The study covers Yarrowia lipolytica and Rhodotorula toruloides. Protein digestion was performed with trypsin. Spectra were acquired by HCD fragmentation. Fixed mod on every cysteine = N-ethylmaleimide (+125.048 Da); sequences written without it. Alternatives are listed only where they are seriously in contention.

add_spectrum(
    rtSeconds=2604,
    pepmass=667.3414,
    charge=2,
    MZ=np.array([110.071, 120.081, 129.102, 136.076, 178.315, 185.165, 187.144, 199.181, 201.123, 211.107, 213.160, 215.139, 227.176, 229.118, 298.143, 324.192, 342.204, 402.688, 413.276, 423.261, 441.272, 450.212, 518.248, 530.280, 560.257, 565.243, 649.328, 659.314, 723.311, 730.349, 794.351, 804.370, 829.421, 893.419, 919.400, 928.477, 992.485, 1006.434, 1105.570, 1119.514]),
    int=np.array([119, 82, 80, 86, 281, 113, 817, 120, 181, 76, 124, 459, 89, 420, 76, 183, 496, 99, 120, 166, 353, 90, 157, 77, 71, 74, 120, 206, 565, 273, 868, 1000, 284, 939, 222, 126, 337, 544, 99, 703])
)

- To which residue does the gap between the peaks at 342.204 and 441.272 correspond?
  Measured gap 99.068 versus residue mass 99.068: a match to valine (V).

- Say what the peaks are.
  893.419 = y9, 794.351 = y8, 723.311 = y7, 342.204 = b3, 229.118 = b2, 441.272 = b4, 992.485 = y10, 829.421 = y9-CH4SO, 730.349 = y8-CH4SO, 659.314 = y7-CH4SO, 324.192 = b3-H2O, 201.123 = a2, 423.261 = b4-H2O, 213.160 = internal VL, 413.276 = a4, 185.165 = internal VL-CO, 1105.570 = y11, 450.212 = y4, 211.107 = b2-H2O, 565.243 = y5

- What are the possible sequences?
  EVLVVAGTDAGM[Oxidation]R (prob. 0.99)
Another precursor seems to contribute: TILSDPNAEMSR (2+), giving 215.139 = b2, 530.280 = b5, 804.370 = y7, 919.400 = y8, 1006.434 = y9, 1119.514 = y10